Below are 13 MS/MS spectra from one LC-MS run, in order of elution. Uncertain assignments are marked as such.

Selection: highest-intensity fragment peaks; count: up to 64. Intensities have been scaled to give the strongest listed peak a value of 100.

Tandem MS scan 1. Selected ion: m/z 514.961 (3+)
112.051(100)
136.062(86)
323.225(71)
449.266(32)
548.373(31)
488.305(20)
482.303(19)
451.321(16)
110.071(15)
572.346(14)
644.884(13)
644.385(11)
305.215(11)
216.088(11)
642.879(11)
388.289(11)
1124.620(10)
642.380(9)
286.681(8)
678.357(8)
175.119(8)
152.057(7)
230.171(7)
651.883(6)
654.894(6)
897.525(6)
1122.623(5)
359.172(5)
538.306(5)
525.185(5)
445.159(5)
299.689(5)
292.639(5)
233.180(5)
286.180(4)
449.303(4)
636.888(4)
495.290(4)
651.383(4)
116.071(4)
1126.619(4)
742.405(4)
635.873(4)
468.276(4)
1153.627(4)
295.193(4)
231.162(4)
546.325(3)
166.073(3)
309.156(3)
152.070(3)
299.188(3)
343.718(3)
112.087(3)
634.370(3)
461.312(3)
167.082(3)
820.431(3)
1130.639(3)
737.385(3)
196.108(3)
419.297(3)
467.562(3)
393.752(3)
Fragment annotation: 451.321 = y1 | 548.373 = y2 | 461.312 = b1 | 231.162 = b1²⁺ | 295.193 = b2²⁺ | 343.718 = b3²⁺ | 572.346 = b2-NH3 | 286.681 = b2-NH3²⁺ | 897.525 = b5-H3PO4 | 449.266 = b5-H3PO4²⁺ | 482.303 = precursor-H3PO4³⁺ | 112.087 = imm(R-NH3) | 305.215 = tag ion
Shortlist:
* (+304.21)-RQPQT(+79.97)PK(+304.21) | fairly confident
Modified residues: a TMTpro tag on the N-terminus, phosphorylation on T5 and a TMTpro tag on K7 | Calculated mass: 1541.8576 Da | From protein: Proliferation marker protein Ki-67 (MKI67, P46013) | Measured neutral mass: 1541.861 Da | Order not shown by the fragments: Q4-T5

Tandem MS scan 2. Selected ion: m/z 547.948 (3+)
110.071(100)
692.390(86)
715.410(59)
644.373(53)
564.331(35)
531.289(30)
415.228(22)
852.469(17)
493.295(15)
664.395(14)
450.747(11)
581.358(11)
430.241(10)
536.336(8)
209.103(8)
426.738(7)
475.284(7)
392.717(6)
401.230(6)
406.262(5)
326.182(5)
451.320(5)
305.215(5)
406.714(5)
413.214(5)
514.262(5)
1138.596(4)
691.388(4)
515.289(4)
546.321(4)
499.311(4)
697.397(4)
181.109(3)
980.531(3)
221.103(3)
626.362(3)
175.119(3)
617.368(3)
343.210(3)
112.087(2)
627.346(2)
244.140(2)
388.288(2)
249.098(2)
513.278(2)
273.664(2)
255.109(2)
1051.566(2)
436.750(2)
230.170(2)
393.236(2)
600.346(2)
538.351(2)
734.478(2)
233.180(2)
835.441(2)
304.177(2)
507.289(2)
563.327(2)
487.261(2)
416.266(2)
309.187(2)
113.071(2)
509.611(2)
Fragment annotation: 175.119 = y1 | 406.262 = b1 | 493.295 = b2 | 564.331 = b3 | 692.390 = b4 | 415.228 = b5²⁺ | 450.747 = b6²⁺ | 507.289 = b7²⁺ | 244.140 = y2-H3PO4 | 343.210 = y3-H3PO4 | 430.241 = y4-H3PO4 | 531.289 = y5-H3PO4 | 644.373 = y6-H3PO4 | 715.410 = y7-H3PO4 | 852.469 = y8-H3PO4 | 426.738 = y8-H3PO4²⁺ | 980.531 = y9-H3PO4 | 1051.566 = y10-H3PO4 | 1138.596 = y11-H3PO4 | 475.284 = b2-H2O | 546.321 = b3-H2O | 406.714 = b5-NH3²⁺ | 536.336 = a3 | 664.395 = a4 | 515.289 = precursor-H3PO4³⁺ | 181.109 = internal-HA-CO | 209.103 = internal-HA | 110.071 = imm(H) | 112.087 = imm(R-NH3) | 305.215 = tag ion
Shortlist:
* (+304.21)-TSAQHALTSVS(+79.97)R | fairly confident
* (+304.21)-TSAQHALTS(+79.97)VSR | doubtful
Modified residues: a TMTpro tag on the N-terminus and phosphorylation on S11 | Calculated mass: 1640.8208 Da | From protein: C-X-C chemokine receptor type 4 (CXCR4, P61073) | Measured neutral mass: 1640.822 Da | Order not shown by the fragments: T8-S11

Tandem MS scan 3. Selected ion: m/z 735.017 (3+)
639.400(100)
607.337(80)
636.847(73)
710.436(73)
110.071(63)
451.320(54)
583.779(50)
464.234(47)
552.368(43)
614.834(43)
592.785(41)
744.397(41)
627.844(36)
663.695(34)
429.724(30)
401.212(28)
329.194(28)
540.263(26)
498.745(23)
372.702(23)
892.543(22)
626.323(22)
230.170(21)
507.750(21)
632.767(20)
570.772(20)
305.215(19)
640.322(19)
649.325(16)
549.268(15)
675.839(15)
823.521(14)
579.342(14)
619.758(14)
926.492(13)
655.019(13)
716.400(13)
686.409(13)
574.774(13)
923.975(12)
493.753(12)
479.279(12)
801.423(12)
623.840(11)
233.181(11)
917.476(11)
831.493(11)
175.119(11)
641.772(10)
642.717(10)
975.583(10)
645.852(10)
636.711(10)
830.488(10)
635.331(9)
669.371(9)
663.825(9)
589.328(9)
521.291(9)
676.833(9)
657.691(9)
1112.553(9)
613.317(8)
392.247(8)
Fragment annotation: 451.320 = y1 | 552.368 = y2 | 639.400 = y3 | 710.436 = y4 | 823.521 = y5 | 392.247 = b1 | 479.279 = b2 | 607.337 = b3 | 744.397 = b4 | 372.702 = b4²⁺ | 801.423 = b5 | 401.212 = b5²⁺ | 429.724 = b6²⁺ | 892.543 = y6-H3PO4 | 589.328 = b3-H2O | 464.234 = b7-H3PO4²⁺ | 507.750 = b8-H3PO4²⁺ | 641.772 = b10-H3PO4²⁺ | 579.342 = a3 | 716.400 = a4 | 110.071 = imm(H) | 305.215 = tag ion
Shortlist:
* (+304.21)-SSQHGGS(+79.97)STS(+79.97)LASTK(+304.21) | fairly confident
* (+304.21)-SSQHGGS(+79.97)ST(+79.97)SLASTK(+304.21) | doubtful
Modified residues: a TMTpro tag on the N-terminus, phosphorylation on S7, phosphorylation on S10 and a TMTpro tag on K15 | Calculated mass: 2202.0216 Da | From protein: Serine/threonine-protein kinase DCLK1 (DCLK1, O15075) | Measured neutral mass: 2202.029 Da | Order not shown by the fragments: S7-S10

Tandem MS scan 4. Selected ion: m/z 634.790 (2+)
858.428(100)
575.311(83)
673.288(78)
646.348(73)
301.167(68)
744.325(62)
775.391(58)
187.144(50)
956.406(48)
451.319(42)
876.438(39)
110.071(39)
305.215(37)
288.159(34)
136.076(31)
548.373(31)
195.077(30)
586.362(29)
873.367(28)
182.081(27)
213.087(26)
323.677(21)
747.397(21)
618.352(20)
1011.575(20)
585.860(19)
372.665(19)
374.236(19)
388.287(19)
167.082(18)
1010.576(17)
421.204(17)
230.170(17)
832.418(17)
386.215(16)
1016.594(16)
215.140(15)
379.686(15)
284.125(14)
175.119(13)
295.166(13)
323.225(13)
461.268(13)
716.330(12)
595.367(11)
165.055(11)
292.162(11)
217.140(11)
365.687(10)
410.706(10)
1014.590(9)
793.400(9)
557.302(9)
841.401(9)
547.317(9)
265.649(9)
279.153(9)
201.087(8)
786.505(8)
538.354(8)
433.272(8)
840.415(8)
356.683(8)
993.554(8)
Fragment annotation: 182.081 = y1 | 295.166 = y2 | 673.288 = b3 | 744.325 = b4 | 873.367 = b5 | 461.268 = b2-H3PO4 | 575.311 = b3-H3PO4 | 646.348 = b4-H3PO4 | 775.391 = b5-H3PO4 | 876.438 = b6-H3PO4 | 956.406 = b6-H2O | 716.330 = a4 | 136.076 = imm(Y) | 305.215 = tag ion
Shortlist:
* (+304.21)-S(+79.97)SNAETLY | leaning
* (+304.21)-SS(+79.97)NAETLY | doubtful
From protein: Proteasome activator complex subunit 3 (PSME3, P61289) | Measured neutral mass: 1267.565 Da

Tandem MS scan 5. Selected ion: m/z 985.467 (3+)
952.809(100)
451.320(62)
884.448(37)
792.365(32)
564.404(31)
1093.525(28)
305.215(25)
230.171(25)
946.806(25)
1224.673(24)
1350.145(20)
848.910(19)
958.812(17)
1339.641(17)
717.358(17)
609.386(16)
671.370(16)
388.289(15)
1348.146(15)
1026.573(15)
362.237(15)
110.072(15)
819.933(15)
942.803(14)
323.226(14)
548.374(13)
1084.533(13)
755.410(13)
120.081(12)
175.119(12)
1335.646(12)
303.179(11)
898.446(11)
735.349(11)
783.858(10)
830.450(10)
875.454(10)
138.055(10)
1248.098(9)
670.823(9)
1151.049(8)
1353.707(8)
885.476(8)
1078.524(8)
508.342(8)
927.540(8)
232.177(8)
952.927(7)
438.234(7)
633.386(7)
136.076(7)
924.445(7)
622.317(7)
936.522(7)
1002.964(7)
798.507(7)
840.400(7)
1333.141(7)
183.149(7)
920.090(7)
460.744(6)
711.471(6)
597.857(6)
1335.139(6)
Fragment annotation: 175.119 = y1 | 303.179 = y3 | 830.450 = y10 | 1026.573 = y12 | 1224.673 = y14 | 1353.707 = y15 | 755.410 = y16²⁺ | 819.933 = y17²⁺ | 884.448 = y18²⁺ | 362.237 = b1 | 671.370 = b4 | 875.454 = y18-H2O²⁺ | 1093.525 = y22-H3PO4²⁺ | 1151.049 = y23-H3PO4²⁺ | 1248.098 = y25-H3PO4²⁺ | 952.809 = precursor-H3PO4³⁺ | 120.081 = imm(F) | 305.215 = tag ion
Shortlist:
* (+304.21)-GPPDFS(+79.97)SDEEREPTPVLGSGAAAAGR | leaning
* (+304.21)-GPPDFSS(+79.97)DEEREPTPVLGSGAAAAGR | doubtful
From protein: Lamina-associated polypeptide 2, isoform alpha (TMPO, P42166) | Measured neutral mass: 2953.379 Da

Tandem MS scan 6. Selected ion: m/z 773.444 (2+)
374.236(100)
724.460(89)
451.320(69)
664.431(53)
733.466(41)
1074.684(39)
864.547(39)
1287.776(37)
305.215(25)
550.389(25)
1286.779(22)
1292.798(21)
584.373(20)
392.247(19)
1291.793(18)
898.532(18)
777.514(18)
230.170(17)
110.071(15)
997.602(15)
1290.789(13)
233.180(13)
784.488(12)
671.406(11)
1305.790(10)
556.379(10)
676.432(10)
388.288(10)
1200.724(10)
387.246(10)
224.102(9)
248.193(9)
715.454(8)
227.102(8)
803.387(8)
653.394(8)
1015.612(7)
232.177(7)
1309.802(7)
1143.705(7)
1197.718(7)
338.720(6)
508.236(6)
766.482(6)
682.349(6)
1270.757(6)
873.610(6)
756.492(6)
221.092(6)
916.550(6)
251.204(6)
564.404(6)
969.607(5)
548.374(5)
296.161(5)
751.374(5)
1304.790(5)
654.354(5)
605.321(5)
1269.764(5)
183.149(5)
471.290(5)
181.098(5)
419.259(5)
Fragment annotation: 451.320 = y1 | 550.389 = y2 | 664.431 = y3 | 777.514 = y4 | 864.547 = y5 | 1074.684 = y7 | 682.349 = b3 | 471.290 = b2-H3PO4 | 584.373 = b3-H3PO4 | 671.406 = b4-H3PO4 | 751.374 = b4-H2O | 784.488 = b5-H3PO4 | 898.532 = b6-H3PO4 | 997.602 = b7-H3PO4 | 654.354 = a3 | 724.460 = precursor-H3PO4²⁺ | 305.215 = tag ion
Shortlist:
* (+304.21)-S(+79.97)PISINVK(+304.21) | fairly confident
Modified residues: a TMTpro tag on the N-terminus, phosphorylation on S1 and a TMTpro tag on K8 | Calculated mass: 1544.8824 Da | From protein: Cyclin-L1 (CCNL1, Q9UK58) | Measured neutral mass: 1544.873 Da | Order not shown by the fragments: P2-I3

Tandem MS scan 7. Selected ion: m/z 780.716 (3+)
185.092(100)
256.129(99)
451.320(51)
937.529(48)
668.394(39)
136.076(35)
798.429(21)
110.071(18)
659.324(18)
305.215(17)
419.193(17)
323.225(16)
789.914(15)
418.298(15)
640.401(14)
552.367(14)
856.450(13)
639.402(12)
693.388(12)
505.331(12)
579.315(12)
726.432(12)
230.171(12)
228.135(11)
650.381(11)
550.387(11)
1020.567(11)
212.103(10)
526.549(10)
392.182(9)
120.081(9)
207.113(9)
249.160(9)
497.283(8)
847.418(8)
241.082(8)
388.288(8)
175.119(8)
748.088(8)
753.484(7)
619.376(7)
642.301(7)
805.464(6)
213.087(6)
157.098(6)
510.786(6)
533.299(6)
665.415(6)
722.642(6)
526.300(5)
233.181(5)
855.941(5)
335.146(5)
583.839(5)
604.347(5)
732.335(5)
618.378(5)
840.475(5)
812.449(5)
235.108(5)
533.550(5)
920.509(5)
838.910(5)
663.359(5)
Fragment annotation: 451.320 = y1 | 552.367 = y2 | 639.402 = y3 | 726.432 = y4 | 840.475 = y5 | 937.529 = y6 | 847.418 = y12²⁺ | 185.092 = b2 | 256.129 = b3 | 419.193 = b4 | 920.509 = y6-NH3 | 1020.567 = y7-H3PO4 | 510.786 = y7-H3PO4²⁺ | 579.315 = y8-H3PO4²⁺ | 798.429 = y12-H3PO4²⁺ | 838.910 = y12-NH3²⁺ | 855.941 = y13-H3PO4²⁺ | 157.098 = a2 | 228.135 = a3 | 207.113 = internal-AY-CO | 212.103 = internal-PN | 213.087 = internal-DP | 235.108 = internal-AY | 392.182 = internal-YLD | 110.071 = imm(H) | 136.076 = imm(Y) | 305.215 = tag ion
Shortlist:
* (+42.01)-AAAYLDPNLNHT(+79.97)PNSSTK(+304.21) | fairly confident
Modified residues: acetylation on the N-terminus, phosphorylation on T12 and a TMTpro tag on K18 | Calculated mass: 2339.1119 Da | From protein: Focal adhesion kinase 1 (PTK2, Q05397) | Measured neutral mass: 2339.126 Da | Order not shown by the fragments: A1-A2, L5-D6, P7-T12

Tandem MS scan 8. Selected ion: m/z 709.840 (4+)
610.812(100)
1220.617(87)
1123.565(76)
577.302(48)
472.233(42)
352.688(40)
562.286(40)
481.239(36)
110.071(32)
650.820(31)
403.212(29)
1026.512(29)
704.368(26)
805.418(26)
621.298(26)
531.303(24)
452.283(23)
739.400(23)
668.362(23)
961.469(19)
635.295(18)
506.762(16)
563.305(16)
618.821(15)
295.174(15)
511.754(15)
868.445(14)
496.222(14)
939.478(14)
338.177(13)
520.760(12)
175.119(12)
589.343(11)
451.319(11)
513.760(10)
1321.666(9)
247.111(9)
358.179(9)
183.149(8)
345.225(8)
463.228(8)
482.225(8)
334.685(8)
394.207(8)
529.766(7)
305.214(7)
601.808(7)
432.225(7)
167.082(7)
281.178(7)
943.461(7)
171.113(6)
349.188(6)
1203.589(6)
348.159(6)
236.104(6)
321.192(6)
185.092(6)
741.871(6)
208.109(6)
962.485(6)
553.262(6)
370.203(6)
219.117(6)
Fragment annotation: 175.119 = y1 | 345.225 = y3 | 531.303 = y4 | 668.362 = y5 | 334.685 = y5²⁺ | 739.400 = y6 | 370.203 = y6²⁺ | 868.445 = y7 | 939.478 = y8 | 1026.512 = y9 | 513.760 = y9²⁺ | 1123.565 = y10 | 562.286 = y10²⁺ | 1220.617 = y11 | 610.812 = y11²⁺ | 1321.666 = y12 | 452.283 = b1 | 589.343 = b2 | 295.174 = b2²⁺ | 704.368 = b3 | 352.688 = b3²⁺ | 805.418 = b4 | 403.212 = b4²⁺ | 635.295 = b8²⁺ | 1203.589 = y11-NH3 | 601.808 = y11-H2O²⁺ | 394.207 = b4-H2O²⁺ | 961.469 = b6-H3PO4 | 481.239 = b6-H3PO4²⁺ | 529.766 = b7-H3PO4²⁺ | 167.082 = internal-PS-H2O | 171.113 = internal-AV | 185.092 = internal-PS | 219.117 = internal-M(+15.99)V-CO | 247.111 = internal-M(+15.99)V | 348.159 = internal-M(+15.99)VT | 358.179 = internal-PLM(+15.99) | 482.225 = internal-PPSAE | 553.262 = internal-PPSAEA | 110.071 = imm(H) | 305.214 = tag ion
Shortlist:
* (+304.21)-FHDTSS(+79.97)PLM(+15.99)VTPPSAEAHWAVR | leaning
* (+304.21)-FHDTS(+79.97)SPLM(+15.99)VTPPSAEAHWAVR | doubtful
From protein: Epidermal growth factor receptor substrate 15-like 1 (EPS15L1, Q9UBC2) | Measured neutral mass: 2835.331 Da

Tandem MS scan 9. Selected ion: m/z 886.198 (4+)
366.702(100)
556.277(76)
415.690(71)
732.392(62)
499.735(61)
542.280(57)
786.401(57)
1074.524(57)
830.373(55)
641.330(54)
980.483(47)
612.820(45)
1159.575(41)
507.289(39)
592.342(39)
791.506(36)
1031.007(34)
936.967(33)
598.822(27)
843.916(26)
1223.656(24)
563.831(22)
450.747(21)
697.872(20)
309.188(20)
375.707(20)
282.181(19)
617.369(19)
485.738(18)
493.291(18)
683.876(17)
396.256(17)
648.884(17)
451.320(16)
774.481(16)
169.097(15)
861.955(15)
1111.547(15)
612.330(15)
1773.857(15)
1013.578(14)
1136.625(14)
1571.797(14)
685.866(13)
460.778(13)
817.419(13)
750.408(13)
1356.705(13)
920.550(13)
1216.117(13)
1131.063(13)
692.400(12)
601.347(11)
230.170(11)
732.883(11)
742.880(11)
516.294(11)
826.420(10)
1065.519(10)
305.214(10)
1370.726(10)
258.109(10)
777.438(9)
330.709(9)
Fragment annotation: 451.320 = y1 | 791.506 = y4 | 396.256 = y4²⁺ | 920.550 = y5 | 460.778 = y5²⁺ | 1136.625 = y7 | 1223.656 = y8 | 612.330 = y8²⁺ | 1370.726 = y9 | 685.866 = y9²⁺ | 742.880 = y10²⁺ | 1571.797 = y11 | 786.401 = y11²⁺ | 843.916 = y12²⁺ | 1773.857 = y13 | 936.967 = y14²⁺ | 980.483 = y15²⁺ | 1031.007 = y16²⁺ | 1074.524 = y17²⁺ | 1131.063 = y18²⁺ | 1159.575 = y19²⁺ | 1216.117 = y20²⁺ | 1356.705 = y23²⁺ | 830.373 = b4 | 415.690 = b4²⁺ | 499.735 = b6²⁺ | 1111.547 = b7 | 556.277 = b7²⁺ | 612.820 = b8²⁺ | 641.330 = b9²⁺ | 697.872 = b10²⁺ | 774.481 = y4-NH3 | 516.294 = y6-H2O²⁺ | 1065.519 = y17-H2O²⁺ | 617.369 = b3-H3PO4 | 309.188 = b3-H3PO4²⁺ | 732.392 = b4-H3PO4 | 366.702 = b4-H3PO4²⁺ | 450.747 = b6-H3PO4²⁺ | 1013.578 = b7-H3PO4 | 507.289 = b7-H3PO4²⁺ | 563.831 = b8-H3PO4²⁺ | 592.342 = b9-H3PO4²⁺ | 648.884 = b10-H3PO4²⁺ | 692.400 = b11-H3PO4²⁺ | 826.420 = b13-H2O²⁺ | 169.097 = internal-PA | 282.181 = internal-PAL | 305.214 = tag ion
Shortlist:
* (+304.21)-RS(+79.97)SDPALIGLSTSVSDSNFSSEEPSRK(+304.21) | leaning
* (+304.21)-RSS(+79.97)DPALIGLSTSVSDSNFSSEEPSRK(+304.21) | doubtful
From protein: Partitioning defective 3 homolog (PARD3, Q8TEW0) | Measured neutral mass: 3540.763 Da

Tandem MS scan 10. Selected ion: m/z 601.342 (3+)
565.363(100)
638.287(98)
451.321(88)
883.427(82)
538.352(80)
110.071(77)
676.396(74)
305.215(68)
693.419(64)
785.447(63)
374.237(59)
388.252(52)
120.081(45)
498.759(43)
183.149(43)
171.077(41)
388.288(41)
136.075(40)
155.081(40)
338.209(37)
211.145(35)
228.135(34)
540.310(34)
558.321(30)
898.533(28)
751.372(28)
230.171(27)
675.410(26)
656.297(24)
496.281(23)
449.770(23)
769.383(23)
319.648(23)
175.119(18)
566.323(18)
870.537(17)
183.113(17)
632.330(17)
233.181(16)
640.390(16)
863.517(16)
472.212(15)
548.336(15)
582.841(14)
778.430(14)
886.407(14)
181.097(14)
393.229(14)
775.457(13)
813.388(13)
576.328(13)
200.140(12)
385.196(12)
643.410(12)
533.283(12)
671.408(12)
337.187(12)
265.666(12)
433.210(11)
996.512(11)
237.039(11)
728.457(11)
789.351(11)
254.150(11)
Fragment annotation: 451.321 = y1 | 565.363 = y2 | 693.419 = y3 | 472.212 = b1 | 656.297 = b3 | 769.383 = b4 | 883.427 = b5 | 996.512 = b6 | 548.336 = y2-NH3 | 675.410 = y3-H2O | 676.396 = y3-NH3 | 558.321 = b3-H3PO4 | 638.287 = b3-H2O | 671.408 = b4-H3PO4 | 751.372 = b4-H2O | 785.447 = b5-H3PO4 | 898.533 = b6-H3PO4 | 305.215 = tag ion
Shortlist:
* (+304.21)-S(+79.97)PSLNLLQNK(+304.21) | confident
Modified residues: a TMTpro tag on the N-terminus, phosphorylation on S1 and a TMTpro tag on K10 | Calculated mass: 1800.9996 Da | From protein: Receptor-interacting serine/threonine-protein kinase 2 (RIPK2, O43353) | Measured neutral mass: 1801.004 Da | Order not shown by the fragments: P2-S3

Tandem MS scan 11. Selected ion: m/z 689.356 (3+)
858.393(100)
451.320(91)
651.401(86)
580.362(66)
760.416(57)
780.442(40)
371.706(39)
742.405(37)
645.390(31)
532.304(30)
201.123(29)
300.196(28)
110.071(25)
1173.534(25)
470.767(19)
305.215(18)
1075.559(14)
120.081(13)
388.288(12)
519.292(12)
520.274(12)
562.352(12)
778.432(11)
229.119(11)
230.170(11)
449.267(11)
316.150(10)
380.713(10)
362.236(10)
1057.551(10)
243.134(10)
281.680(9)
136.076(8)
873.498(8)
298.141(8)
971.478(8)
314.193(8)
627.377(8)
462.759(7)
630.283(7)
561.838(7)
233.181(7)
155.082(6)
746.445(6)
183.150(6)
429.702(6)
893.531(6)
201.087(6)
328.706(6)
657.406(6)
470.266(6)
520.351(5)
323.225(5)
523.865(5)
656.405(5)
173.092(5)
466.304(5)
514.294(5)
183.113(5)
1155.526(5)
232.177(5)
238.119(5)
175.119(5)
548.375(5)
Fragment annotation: 451.320 = y1 | 580.362 = y2 | 651.401 = y3 | 780.442 = y4 | 893.531 = y5 | 362.236 = b1 | 449.267 = b2 | 630.283 = b3 | 858.393 = b5 | 971.478 = b6 | 1173.534 = b8 | 562.352 = y2-H2O | 281.680 = y2-H2O²⁺ | 532.304 = b3-H3PO4 | 645.390 = b4-H3PO4 | 760.416 = b5-H3PO4 | 873.498 = b6-H3PO4 | 1075.559 = b8-H3PO4 | 1155.526 = b8-H2O | 173.092 = internal-EA-CO | 183.113 = internal-LS-H2O | 201.087 = internal-EA | 201.123 = internal-LS | 229.119 = internal-LD | 243.134 = internal-LE | 298.141 = internal-DLS-H2O | 316.150 = internal-DLS | 305.215 = tag ion
Shortlist:
* (+304.21)-GST(+79.97)LDLSDLEAEK(+304.21) | fairly confident
* (+304.21)-GS(+79.97)TLDLSDLEAEK(+304.21) | doubtful
Modified residues: a TMTpro tag on the N-terminus, phosphorylation on T3 and a TMTpro tag on K13 | Calculated mass: 2065.0477 Da | From protein: Stearoyl-CoA desaturase (SCD, O00767) | Measured neutral mass: 2065.046 Da | Order not shown by the fragments: L4-D5, S7-D8

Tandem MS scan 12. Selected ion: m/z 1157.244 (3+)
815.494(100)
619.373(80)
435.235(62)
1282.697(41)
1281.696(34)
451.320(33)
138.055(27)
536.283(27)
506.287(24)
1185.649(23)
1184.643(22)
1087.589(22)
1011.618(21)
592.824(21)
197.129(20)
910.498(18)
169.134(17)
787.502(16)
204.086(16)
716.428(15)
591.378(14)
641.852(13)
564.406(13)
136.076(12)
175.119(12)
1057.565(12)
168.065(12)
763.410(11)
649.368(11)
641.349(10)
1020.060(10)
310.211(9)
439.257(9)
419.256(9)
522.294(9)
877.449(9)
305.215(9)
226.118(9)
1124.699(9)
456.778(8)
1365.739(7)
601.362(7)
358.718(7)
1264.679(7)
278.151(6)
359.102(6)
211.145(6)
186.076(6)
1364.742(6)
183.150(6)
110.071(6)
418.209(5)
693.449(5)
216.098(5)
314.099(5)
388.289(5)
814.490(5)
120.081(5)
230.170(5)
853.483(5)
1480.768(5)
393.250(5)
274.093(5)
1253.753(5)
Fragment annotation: 175.119 = y1 | 435.235 = y3 | 536.283 = y4 | 649.368 = y5 | 763.410 = y6 | 877.449 = y7 | 1087.589 = y9 | 1184.643 = y10 | 592.824 = y10²⁺ | 1281.696 = y11 | 641.349 = y11²⁺ | 419.256 = b1 | 506.287 = b2 | 619.373 = b3 | 716.428 = b4 | 815.494 = b5 | 1011.618 = b7 | 1124.699 = b8 | 1253.753 = b9 | 418.209 = y3-NH3 | 1264.679 = y11-NH3 | 1364.742 = y12-H3PO4 | 601.362 = b3-H2O | 591.378 = a3 | 787.502 = a5 | 169.134 = internal-PV-CO | 183.150 = internal-LP-CO | 197.129 = internal-PV | 211.145 = internal-LP | 216.098 = internal-NT | 310.211 = internal-LPV | 393.250 = internal-PVPV | 439.257 = internal-PVLE | 136.076 = imm(Y) | 305.215 = tag ion | 641.852 = y11²⁺ iso1 | 1185.649 = y10 iso1 | 1282.697 = y11 iso1 | 1365.739 = y12-H3PO4 iso1
Shortlist:
* (+304.21)-NSLPVPVLETYNTC(+57.02)DT(+79.97)PPPLNNLTPYR | fairly confident
Modified residues: a TMTpro tag on the N-terminus, carbamidomethylation on C14 and phosphorylation on T16 | Calculated mass: 3468.6961 Da | From protein: Actin-binding protein WASF2 (WASF2, Q9Y6W5) | Measured neutral mass: 3468.710 Da | Order not shown by the fragments: P6-V7, T10-T16, P19-L20, P25-Y26

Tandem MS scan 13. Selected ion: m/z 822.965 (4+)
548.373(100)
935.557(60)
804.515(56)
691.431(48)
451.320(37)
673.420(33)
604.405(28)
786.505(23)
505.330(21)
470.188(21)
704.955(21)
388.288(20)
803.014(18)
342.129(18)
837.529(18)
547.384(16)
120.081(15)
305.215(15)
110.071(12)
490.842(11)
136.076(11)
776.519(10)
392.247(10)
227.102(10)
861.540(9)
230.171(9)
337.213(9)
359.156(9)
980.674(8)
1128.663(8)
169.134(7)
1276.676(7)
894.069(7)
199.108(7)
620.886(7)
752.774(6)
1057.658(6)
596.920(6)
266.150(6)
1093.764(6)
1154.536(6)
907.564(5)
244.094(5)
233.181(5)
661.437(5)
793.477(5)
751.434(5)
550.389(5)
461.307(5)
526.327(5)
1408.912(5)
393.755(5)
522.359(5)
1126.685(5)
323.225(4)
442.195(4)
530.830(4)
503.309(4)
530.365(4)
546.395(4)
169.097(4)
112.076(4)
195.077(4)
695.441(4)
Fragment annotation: 451.320 = y1 | 548.373 = y2 | 980.674 = y3 | 490.842 = y3²⁺ | 1093.764 = y4 | 547.384 = y4²⁺ | 596.920 = y5²⁺ | 661.437 = y6²⁺ | 1408.912 = y7 | 704.955 = y7²⁺ | 803.014 = y9²⁺ | 392.247 = b1 | 505.330 = b2 | 604.405 = b3 | 691.431 = b4 | 804.515 = b5 | 935.557 = b6 | 1276.676 = b9 | 530.365 = y2-H2O | 837.529 = y10-H3PO4²⁺ | 894.069 = y11-H3PO4²⁺ | 1128.663 = y15-H3PO4²⁺ | 673.420 = b4-H2O | 786.505 = b5-H2O | 776.519 = a5 | 907.564 = a6 | 199.108 = internal-PE-CO | 227.102 = internal-PE | 244.094 = internal-DQ | 342.129 = internal-PED | 470.188 = internal-PEDQ | 546.395 = internal-LK(+304.21) | 305.215 = tag ion
Shortlist:
* (+304.21)-SIVSLMPEDQIS(+79.97)PVSEVLK(+304.21)PK(+304.21) | confident
Modified residues: a TMTpro tag on the N-terminus, phosphorylation on S12, a TMTpro tag on K19 and a TMTpro tag on K21 | Calculated mass: 3287.8274 Da | From protein: Protein PRR14L (PRR14L, Q5THK1) | Measured neutral mass: 3287.831 Da | Order not shown by the fragments: P7-D9, Q10-S12, P13-V14

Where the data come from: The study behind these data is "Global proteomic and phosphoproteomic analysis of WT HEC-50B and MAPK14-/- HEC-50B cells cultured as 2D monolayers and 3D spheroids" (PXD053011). The sample derives from Homo sapiens. The sample: strain: HEC-50B; material: cells; time: 12 days culture; extract: phosphopeptides (Fe-NTA enrichment); mixed conditions: wild type and MAPK14 knockout, 2D monolayer and 3D spheroid; fraction: 3. Digested with trypsin. Peptides were fragmented with HCD and the spectra were recorded on Orbitrap Exploris 480.